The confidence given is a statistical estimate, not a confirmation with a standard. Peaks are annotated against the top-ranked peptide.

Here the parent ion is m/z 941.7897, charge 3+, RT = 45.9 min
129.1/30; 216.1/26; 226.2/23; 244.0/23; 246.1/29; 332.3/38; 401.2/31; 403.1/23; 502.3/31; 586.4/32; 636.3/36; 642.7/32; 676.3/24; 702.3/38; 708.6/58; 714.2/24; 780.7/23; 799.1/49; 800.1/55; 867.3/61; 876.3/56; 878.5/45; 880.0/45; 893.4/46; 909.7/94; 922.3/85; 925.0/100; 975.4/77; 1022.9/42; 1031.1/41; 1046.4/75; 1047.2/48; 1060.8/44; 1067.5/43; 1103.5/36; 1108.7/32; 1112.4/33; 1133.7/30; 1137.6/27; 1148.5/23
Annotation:
129.1  y1-H2O
216.1  b2
244.0  y2-NH3
332.3  y3
401.2  b4
403.1  y4
502.3  b5
702.3  y7
708.6  b14++
925.0  b18++
975.4  y10
1046.4  y11
1137.6  b12
Best candidate: SQNATPKGPNAAYDFSQAATTGELAANK
Reliability: 90%
Other contenders: none
Molecular formula: C120H187N35O44
Calculated mass: 2822.3471 Da
Bonds covered: 10 of 27
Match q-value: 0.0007
Stretches of unproven order: S1-Q2, N3-A4, P6-A12, Y13-D14, F15-Q17, A19-T21, G22-L24, A26-K28

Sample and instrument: Source species: Homo sapiens. Proteins were digested with trypsin. Which instrument and fragmentation? Orbitrap Fusion and HCD. Fragments were measured at unit resolution, so match them within 0.5 m/z.